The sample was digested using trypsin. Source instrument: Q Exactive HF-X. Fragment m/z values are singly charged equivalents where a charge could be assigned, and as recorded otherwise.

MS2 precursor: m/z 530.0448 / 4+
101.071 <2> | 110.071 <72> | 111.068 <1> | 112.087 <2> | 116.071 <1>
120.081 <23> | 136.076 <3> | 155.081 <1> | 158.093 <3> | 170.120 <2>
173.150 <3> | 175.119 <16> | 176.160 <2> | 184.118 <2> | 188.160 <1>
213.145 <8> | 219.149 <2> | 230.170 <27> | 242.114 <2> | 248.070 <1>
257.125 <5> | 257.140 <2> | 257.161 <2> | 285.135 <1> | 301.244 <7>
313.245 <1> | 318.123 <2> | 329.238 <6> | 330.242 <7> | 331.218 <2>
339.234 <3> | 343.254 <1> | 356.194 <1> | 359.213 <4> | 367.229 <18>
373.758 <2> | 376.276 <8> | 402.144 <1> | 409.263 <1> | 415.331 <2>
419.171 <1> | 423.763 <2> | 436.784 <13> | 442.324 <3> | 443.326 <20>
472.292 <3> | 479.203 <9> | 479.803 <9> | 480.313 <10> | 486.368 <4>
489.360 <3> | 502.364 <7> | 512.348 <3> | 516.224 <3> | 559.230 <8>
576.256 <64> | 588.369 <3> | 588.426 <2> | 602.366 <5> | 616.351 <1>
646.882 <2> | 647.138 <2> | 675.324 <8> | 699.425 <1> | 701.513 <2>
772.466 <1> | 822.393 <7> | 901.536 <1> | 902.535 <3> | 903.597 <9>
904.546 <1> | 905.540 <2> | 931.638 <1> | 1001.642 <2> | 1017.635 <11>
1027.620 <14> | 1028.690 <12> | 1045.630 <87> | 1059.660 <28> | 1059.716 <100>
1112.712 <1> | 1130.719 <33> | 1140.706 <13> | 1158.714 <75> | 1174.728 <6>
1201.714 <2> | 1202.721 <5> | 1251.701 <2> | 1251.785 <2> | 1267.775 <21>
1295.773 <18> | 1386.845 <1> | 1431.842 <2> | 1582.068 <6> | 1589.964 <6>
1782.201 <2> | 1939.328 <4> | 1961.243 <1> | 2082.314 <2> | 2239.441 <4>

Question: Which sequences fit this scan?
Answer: [TMT6plex]-EK[TMT6plex]ELSIHFVPGSC[Carbamidomethyl]R (near certain)

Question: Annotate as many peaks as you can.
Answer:
110.071	H immonium
112.087	R-17 immonium
120.081	F immonium
155.081	internal-PG
158.093	y1-17
175.119	y1
230.170	whole tag
242.114	internal-PGS
248.070	internal-SC[Carbamidomethyl]
257.140	internal-HF-28
285.135	internal-HF
318.123	y2-17
331.218	a1
359.213	b1
402.144	internal-PGSC[Carbamidomethyl]
479.203	y4
479.803	b4^2+
559.230	y5-17
576.256	y5
675.324	y6
822.393	y7
1017.635	a5
1027.620	b5-18
1045.630	b5
1130.719	a6
1140.706	b6-18
1158.714	b6
1267.775	a7
1295.773	b7

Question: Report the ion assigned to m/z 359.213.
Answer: The identity of the m/z 359.213 peak is b1: the first residue (E), charge 1+.

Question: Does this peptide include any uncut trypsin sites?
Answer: 1 missed, following K2.

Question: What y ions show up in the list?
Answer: y1, y4, y5, y6 and y7.

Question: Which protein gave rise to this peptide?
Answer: Methionine adenosyltransferase 2 subunit beta (MAT2B, Q9NZL9), residues 5 to 18.